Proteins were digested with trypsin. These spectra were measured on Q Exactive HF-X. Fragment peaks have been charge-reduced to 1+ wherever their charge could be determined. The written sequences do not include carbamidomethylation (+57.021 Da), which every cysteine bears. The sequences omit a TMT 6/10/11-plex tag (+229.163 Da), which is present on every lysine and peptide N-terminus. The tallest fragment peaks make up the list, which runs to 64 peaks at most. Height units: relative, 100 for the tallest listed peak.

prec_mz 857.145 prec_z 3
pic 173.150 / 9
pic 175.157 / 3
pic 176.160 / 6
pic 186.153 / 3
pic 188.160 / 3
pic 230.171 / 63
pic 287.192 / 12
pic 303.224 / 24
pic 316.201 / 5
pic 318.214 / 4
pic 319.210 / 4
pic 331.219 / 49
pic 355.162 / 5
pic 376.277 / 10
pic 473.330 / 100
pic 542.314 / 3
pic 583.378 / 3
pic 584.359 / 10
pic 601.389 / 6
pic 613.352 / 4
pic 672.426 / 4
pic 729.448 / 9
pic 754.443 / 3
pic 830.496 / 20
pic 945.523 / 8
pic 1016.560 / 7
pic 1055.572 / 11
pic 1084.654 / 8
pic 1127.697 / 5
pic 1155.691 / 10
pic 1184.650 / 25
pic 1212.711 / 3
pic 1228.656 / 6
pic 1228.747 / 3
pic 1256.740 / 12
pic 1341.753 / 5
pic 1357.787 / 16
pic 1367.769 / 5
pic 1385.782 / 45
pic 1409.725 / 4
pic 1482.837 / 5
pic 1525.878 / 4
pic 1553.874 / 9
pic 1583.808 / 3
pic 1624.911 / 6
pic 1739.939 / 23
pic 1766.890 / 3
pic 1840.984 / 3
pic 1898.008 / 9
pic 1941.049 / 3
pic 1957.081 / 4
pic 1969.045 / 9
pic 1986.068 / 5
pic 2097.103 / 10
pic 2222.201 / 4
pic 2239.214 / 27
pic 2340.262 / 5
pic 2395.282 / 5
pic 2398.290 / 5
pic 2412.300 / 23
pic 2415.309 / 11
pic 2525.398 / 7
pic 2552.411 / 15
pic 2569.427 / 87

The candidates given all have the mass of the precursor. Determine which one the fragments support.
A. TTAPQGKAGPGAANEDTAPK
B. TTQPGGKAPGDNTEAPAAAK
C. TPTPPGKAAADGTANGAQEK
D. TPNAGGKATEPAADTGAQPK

It is D, TPNAGGKATEPAADTGAQPK. Matched b and y ions: 5 for A, 3 for B, 3 for C and 26 for D.

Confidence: high, 99%
Identified fragments: 376.277 is y1, 473.330 is y2, 601.389 is y3, 672.426 is y4, 729.448 is y5, 830.496 is y6, 945.523 is y7, 1016.560 is y8, 1184.650 is y10, 1957.081 is y16, 2239.214 is y19, 331.219 is b1, 542.314 is b3, 613.352 is b4, 1084.654 is b7, 1155.691 is b8, 1256.740 is b9, 1385.782 is b10, 1482.837 is b11, 1553.874 is b12, 1624.911 is b13, 1739.939 is b14, 1840.984 is b15, 1898.008 is b16, 1969.045 is b17, 2097.103 is b18, 583.378 is y3-H2O, 584.359 is y3-NH3, 2222.201 is y19-NH3, 1367.769 is b10-H2O, 303.224 is a1, 1127.697 is a8, 1228.747 is a9, 1357.787 is a10, 1525.878 is a12, 1941.049 is a17, 2569.427 is p, 355.162 is PAAD internal, 754.443 is PNAGGK internal, 230.171 is cleaved tag